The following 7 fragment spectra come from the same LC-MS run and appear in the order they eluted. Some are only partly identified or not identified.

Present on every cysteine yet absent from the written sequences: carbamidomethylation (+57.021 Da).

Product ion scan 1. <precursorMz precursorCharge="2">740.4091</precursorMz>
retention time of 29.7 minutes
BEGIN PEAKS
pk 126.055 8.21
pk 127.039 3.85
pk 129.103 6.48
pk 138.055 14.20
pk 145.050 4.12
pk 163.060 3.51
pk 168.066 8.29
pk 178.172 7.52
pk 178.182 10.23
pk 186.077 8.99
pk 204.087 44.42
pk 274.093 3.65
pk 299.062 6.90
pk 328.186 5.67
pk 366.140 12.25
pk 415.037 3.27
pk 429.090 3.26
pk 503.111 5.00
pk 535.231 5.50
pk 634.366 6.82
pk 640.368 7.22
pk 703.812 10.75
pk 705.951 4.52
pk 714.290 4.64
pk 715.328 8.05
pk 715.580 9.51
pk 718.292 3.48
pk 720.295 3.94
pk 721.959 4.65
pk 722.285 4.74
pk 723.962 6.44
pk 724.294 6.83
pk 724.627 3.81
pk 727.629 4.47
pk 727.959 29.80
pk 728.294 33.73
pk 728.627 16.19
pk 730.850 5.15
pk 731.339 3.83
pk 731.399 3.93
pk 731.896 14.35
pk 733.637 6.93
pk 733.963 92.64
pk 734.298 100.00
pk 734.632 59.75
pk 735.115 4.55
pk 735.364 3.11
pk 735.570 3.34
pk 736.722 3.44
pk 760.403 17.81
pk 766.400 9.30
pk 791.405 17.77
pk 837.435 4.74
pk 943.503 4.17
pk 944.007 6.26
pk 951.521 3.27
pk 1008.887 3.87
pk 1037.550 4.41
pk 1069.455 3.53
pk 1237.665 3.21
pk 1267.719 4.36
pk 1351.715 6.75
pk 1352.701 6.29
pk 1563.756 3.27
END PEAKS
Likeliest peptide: KNSLTVVQSSTSTK [90%]
Mods: none | Calculated monoisotopic mass: 1478.7940 Da | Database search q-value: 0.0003
Fragment assignments: y8 at 837.435, y10 at 1037.550, y12 at 1237.665, y13 at 1351.715, y1-H2O at 129.103, parent-H2O 2+ at 731.399, parent-NH3 2+ at 731.896

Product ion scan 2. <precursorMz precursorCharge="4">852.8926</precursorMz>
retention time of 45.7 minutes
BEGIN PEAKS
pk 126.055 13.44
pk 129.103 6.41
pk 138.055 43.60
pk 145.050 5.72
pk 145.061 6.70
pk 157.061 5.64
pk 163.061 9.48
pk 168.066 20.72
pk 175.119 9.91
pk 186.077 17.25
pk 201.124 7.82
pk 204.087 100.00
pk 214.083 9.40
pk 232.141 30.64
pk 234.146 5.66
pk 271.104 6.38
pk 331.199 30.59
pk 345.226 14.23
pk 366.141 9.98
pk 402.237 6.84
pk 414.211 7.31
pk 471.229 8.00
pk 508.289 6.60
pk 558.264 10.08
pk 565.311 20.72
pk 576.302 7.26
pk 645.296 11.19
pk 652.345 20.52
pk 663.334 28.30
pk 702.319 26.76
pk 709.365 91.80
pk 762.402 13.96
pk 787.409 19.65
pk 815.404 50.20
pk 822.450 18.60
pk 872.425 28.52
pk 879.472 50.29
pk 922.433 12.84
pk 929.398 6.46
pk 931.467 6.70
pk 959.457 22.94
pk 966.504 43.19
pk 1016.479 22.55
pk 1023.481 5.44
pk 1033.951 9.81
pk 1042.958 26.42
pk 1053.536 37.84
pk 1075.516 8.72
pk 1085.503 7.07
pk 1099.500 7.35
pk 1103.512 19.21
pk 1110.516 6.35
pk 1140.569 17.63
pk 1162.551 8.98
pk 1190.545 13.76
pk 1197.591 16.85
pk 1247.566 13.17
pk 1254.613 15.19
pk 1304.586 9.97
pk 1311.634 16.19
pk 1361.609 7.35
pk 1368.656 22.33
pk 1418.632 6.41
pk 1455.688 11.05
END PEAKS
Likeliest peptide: EVTSAHTAEETTSSNHSSLDLTSTCVSSSAPSK [90%]
Mods: only the fixed ones | Calculated monoisotopic mass: 3407.5271 Da | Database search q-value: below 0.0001
Fragment assignments: y2 at 234.146, y3 at 331.199, y4 at 402.237, y6 at 576.302, y7 at 663.334, y8 at 762.402, y9 at 922.433, y10 at 1023.481, y11 at 1110.516, b20 2+ at 1042.958, b21 2+ at 1099.500, y1-H2O at 129.103, b20-H2O 2+ at 1033.951, a2 at 201.124

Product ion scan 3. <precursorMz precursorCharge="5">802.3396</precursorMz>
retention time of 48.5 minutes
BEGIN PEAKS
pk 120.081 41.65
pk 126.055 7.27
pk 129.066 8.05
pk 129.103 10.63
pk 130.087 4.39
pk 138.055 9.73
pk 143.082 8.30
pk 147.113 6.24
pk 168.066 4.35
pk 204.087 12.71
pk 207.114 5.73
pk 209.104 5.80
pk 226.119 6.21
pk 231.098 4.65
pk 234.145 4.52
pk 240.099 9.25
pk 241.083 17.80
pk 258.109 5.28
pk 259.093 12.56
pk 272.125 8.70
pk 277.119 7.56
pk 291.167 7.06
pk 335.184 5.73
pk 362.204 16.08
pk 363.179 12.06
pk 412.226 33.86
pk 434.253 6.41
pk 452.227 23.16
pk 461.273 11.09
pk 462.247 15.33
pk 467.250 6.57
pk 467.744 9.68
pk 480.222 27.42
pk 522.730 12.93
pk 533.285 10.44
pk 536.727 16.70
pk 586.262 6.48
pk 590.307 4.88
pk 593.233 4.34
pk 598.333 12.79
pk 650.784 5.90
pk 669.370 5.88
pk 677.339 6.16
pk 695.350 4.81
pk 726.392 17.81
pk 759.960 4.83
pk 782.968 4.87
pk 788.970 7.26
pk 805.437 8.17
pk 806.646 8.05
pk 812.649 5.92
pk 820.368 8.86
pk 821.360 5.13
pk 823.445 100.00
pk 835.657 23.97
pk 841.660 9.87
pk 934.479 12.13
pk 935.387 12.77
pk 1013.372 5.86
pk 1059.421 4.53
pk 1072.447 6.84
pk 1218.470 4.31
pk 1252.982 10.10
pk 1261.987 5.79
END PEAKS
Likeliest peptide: AAEAHPQDDHVEEECFHDCSASFEEEQPGAHVAGSK [99%]
Mods: only the fixed ones | Calculated monoisotopic mass: 4006.6395 Da | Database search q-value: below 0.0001
Fragment assignments: y1 at 147.113, y2 at 234.145, y3 at 291.167, y4 at 362.204, y5 at 461.273, y6 at 598.333, y7 at 669.370, y7 2+ at 335.184, y8 at 726.392, y9 at 823.445, y9 2+ at 412.226, b2 at 143.082, b3 at 272.125, b5 at 480.222, b8 at 820.368, b9 at 935.387, b10 at 1072.447, b10 2+ at 536.727, b11 2+ at 586.262, b12 2+ at 650.784, b18 2+ at 1059.421, b19 3+ at 759.960, b20 3+ at 788.970, b21 2+ at 1218.470, b21 3+ at 812.649, b22 2+ at 1261.987, b22 3+ at 841.660, y1-H2O at 129.103, y1-NH3 at 130.087, y9-H2O at 805.437, y10-NH3 at 934.479, y10-H2O 2+ at 467.250, y10-NH3 2+ at 467.744, b22-H2O 2+ at 1252.982, a5 at 452.227, internal GA at 129.066, internal AH at 209.104, internal PQ at 226.119, internal EE-CO at 231.098, internal EQ-H2O at 240.099, internal EE-H2O at 241.083, internal EQ at 258.109, internal EE at 259.093, internal FE at 277.119, internal HPQ at 363.179, internal PGAHV at 462.247, internal PGAHVA at 533.285, internal PQDDH at 593.233, Imm-F at 120.081

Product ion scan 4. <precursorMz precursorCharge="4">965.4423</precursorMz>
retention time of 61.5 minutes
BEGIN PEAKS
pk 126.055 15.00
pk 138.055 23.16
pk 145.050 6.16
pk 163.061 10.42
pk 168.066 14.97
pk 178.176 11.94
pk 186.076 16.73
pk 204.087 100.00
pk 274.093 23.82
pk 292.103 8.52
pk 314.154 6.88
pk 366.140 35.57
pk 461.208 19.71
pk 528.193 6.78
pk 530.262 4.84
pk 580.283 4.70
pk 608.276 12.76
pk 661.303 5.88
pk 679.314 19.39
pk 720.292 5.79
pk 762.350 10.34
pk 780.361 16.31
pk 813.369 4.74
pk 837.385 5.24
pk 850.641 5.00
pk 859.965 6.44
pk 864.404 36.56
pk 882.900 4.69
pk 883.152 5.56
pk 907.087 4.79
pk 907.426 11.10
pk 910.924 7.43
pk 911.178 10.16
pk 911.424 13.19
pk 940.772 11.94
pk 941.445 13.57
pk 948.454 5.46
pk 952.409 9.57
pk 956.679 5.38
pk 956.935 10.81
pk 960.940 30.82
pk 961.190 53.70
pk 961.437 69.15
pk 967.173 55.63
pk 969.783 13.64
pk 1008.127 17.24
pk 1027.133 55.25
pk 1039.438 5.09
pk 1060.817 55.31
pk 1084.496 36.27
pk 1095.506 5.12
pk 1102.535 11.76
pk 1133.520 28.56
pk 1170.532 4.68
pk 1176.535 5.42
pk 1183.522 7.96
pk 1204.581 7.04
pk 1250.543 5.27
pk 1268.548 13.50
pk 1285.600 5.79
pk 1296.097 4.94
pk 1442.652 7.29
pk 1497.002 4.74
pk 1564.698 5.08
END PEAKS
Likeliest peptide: MSLEFATGDSTQPNGGLSHTGTPKPPGVQMDQPCCR [90%]
Mods: only the fixed ones | Calculated monoisotopic mass: 3857.7230 Da | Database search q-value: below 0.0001
Fragment assignments: y5 at 720.292, y24 2+ at 1296.097, y24 3+ at 864.404, y25 3+ at 907.087, y26 3+ at 940.772, y27 3+ at 969.783, y28 3+ at 1008.127, y29 3+ at 1027.133, y30 3+ at 1060.817, y31 3+ at 1084.496, y33 3+ at 1176.535, y34 4+ at 910.924, b4 at 461.208, b5 at 608.276, b6 at 679.314, b7 at 780.361, b8 at 837.385, b9 at 952.409, b10 at 1039.438, b12 at 1268.548, b3-H2O at 314.154, b6-H2O at 661.303, b7-H2O at 762.350, b12-H2O at 1250.543, b19-H2O 2+ at 956.935, a5 at 580.283, parent-H2O 4+ at 960.940, parent-NH3 4+ at 961.190, y25 3+ M+1 at 907.426, y34 4+ M+1 at 911.178, y34 4+ M+2 at 911.424, parent-NH3 4+ M+1 at 961.437

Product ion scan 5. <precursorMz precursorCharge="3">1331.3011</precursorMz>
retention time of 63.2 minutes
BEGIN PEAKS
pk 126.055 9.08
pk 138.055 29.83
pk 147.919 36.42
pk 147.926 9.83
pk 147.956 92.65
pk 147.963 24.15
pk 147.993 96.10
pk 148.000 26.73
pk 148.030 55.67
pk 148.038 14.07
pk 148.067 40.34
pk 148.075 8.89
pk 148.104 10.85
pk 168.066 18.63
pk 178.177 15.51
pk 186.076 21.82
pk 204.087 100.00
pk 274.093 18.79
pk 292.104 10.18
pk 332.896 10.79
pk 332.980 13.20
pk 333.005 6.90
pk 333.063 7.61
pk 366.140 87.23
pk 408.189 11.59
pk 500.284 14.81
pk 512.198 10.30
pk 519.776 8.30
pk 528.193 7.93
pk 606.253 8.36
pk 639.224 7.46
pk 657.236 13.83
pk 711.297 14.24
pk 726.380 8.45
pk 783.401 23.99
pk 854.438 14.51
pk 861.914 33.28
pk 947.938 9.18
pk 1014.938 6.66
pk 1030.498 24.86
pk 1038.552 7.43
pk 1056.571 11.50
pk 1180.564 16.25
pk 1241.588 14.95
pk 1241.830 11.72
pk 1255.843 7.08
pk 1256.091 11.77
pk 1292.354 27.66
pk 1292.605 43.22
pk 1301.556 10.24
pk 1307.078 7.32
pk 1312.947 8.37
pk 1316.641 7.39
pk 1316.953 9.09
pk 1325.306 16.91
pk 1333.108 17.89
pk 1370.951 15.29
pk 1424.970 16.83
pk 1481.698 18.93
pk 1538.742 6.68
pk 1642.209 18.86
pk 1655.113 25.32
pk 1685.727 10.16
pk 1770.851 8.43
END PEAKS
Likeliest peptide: (pyro)-QAAAQPHTEIPEGITAEEAGIGDTPNQEDQAAGHVTQAR [60%]
Fragment assignments: y10 at 1038.552, y10 2+ at 519.776, y16 2+ at 861.914, y18 2+ at 947.938, y29 2+ at 1481.698, b10 at 1030.498

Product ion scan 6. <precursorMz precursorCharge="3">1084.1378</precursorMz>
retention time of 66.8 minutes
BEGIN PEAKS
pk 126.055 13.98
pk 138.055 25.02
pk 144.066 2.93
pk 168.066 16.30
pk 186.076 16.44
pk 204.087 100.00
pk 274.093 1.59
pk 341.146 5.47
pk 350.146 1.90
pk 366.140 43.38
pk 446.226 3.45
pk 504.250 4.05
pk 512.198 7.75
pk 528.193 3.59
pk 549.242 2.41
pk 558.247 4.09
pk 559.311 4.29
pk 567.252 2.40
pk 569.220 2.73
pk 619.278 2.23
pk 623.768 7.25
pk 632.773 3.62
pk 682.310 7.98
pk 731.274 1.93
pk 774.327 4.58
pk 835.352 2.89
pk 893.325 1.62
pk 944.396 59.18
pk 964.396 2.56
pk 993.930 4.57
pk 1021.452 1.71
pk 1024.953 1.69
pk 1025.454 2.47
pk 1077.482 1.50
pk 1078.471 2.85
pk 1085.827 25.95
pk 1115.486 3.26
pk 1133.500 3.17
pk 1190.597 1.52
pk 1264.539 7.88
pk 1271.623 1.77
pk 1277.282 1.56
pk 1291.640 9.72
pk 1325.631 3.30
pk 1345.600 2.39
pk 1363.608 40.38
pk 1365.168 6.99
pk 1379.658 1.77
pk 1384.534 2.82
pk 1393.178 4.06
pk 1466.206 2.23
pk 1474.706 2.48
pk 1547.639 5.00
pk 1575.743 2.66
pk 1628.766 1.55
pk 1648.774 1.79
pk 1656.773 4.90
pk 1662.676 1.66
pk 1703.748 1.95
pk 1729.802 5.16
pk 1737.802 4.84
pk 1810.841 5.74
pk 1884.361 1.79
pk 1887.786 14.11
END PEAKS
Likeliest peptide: DAGVKEEETSSMVPQDPEDELETDDPEMK [90%]
Mods: none | Calculated monoisotopic mass: 3249.3701 Da | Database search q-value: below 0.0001
Fragment assignments: y4 at 504.250, y5 at 619.278, y7 at 835.352, y8 at 964.396, y9 at 1077.482, y13 at 1547.639, y13 2+ at 774.327, y14 at 1662.676, y16 at 1887.786, y16 2+ at 944.396, y17 2+ at 993.930, b11 at 1133.500, b11 2+ at 567.252, b12 at 1264.539, b12 2+ at 632.773, b13 at 1363.608, b13 2+ at 682.310, b16 at 1703.748, b11-H2O at 1115.486, b11-H2O 2+ at 558.247, b12-H2O 2+ at 623.768, b13-H2O at 1345.600, internal PQD at 341.146

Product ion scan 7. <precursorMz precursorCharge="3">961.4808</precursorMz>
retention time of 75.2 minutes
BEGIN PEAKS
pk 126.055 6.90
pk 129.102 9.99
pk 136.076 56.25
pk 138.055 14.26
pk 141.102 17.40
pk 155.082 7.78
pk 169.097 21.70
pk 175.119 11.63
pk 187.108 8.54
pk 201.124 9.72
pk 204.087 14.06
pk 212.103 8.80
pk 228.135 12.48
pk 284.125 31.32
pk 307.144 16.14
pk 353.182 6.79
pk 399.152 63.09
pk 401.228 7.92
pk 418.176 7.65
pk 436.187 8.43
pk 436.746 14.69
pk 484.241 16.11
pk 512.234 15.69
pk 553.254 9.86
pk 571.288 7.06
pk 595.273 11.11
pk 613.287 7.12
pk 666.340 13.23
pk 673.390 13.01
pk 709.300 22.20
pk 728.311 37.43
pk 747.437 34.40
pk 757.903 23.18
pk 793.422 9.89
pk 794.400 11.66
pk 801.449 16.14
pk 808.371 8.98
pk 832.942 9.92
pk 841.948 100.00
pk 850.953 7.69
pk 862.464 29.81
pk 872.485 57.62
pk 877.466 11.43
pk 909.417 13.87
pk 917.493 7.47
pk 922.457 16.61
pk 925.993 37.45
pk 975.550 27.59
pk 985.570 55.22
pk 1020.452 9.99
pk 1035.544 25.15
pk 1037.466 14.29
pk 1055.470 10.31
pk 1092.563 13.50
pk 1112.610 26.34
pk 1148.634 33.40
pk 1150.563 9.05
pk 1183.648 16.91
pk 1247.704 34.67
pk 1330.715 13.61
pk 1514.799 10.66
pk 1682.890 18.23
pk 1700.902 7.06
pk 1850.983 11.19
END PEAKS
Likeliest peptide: GMQVHIQQIGPGMVQQIQTVCIECK [99%]
Mods: only the fixed ones | Calculated monoisotopic mass: 2881.4071 Da | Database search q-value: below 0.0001
Fragment assignments: y2 at 307.144, y3 at 436.187, y5 at 709.300, y6 at 808.371, y7 at 909.417, y9 at 1150.563, b5 at 553.254, b6 at 666.340, b7 at 794.400, b8 at 922.457, b9 at 1035.544, b10 at 1092.563, y1-H2O at 129.102, y3-H2O at 418.176, y8-NH3 at 1020.452
Probably mixed in: KGSITSVQAIYVPADDLTDPAPATTFAHLDATTVLSR (4+, m/z 961.51): y1 at 175.119, b7 at 673.390, y7 at 747.437, b8 at 801.449, y8 at 862.464, b9 at 872.485, y9 at 975.550, b10 at 985.570, y10 at 1112.610, b11 at 1148.634, y11 at 1183.648, b12 at 1247.704, y12 at 1330.715, y16 at 1700.902

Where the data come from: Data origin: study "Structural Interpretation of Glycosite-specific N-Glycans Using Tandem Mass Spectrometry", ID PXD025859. Conditions of this sample: organism: Mus musculus; material: brain; treatment: untreated; extract: MAX glycopeptide enrichment. The protein sample was treated with trypsin for digestion. Instrument: Orbitrap Fusion Lumos (fragmentation by HCD).